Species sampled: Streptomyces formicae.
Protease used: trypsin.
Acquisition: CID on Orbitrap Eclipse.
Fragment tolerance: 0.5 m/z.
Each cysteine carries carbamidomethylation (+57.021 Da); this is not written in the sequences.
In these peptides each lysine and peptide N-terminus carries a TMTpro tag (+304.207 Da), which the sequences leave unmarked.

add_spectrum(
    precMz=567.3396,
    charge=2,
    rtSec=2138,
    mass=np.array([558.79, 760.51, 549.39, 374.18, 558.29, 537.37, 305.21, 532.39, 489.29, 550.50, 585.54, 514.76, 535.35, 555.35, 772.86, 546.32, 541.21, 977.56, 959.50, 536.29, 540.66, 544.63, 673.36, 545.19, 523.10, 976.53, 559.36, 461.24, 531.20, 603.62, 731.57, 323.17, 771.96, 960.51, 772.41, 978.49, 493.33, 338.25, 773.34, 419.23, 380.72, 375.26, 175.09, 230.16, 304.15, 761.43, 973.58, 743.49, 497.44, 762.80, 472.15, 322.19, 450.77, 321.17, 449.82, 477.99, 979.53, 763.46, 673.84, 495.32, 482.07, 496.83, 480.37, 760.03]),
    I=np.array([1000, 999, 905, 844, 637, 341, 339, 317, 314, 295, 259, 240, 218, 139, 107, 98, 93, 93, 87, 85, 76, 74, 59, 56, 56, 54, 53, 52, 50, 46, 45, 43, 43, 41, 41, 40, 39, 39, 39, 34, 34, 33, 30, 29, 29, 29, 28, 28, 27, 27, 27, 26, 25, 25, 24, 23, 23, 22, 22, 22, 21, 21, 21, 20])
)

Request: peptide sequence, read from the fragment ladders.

The precursor sits at m/z 567.3396 with charge 2+, so the neutral mass is 1132.665 Da.

y ions: C-terminus first, starting mass water plus a proton (19.018):
y1 175.09: +156.07 = R
y? 374.18: +199.09 = a gap that fits A + Q (order open)
y? 489.29: +115.11 = D
y? 673.36: +184.07 = a gap that fits A + L/I, or P + S (order open)
The gap from the last y ion to the whole peptide (MH+) is 460.31, which corresponds to R with the terminal +304.21

In the b series, reading runs from the N-terminus and begins at a proton (1.007):
b1 461.24: +460.23 = R with the terminal +304.21
b2 532.39: +71.15 = A
b4 760.51: +228.12 = a gap that fits D + L/I, or E + V, or M + P, or N + N (order open)
b? 959.50: +198.99 = a gap that fits A + Q (order open)
Last b -> MH+ - H2O (whole peptide): 156.16 = R

b 532.39 plus y 489.29 differs from the neutral mass plus two protons by 113.00 = L/I

The steps fix RALD[gap 198.99]R, where a mass stands for residues that they leave open. Any L could be I.

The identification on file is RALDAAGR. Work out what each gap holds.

AAG weighs 199.096, for the gap of 198.99.
The peptide's calculated mass is 1132.664 Da.

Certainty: strong, 95%
Peak identities: y1 = 175.09; y4 = 374.18; y5 = 489.29; y7 = 673.36; b1 = 461.24; b2 = 532.39; b4 = 760.51; b7 = 959.50; b4-NH3 = 743.49; precursor-H2O²⁺ = 558.79; y4 M+1 = 375.26; b4 M+1 = 761.43; b7 M+1 = 960.51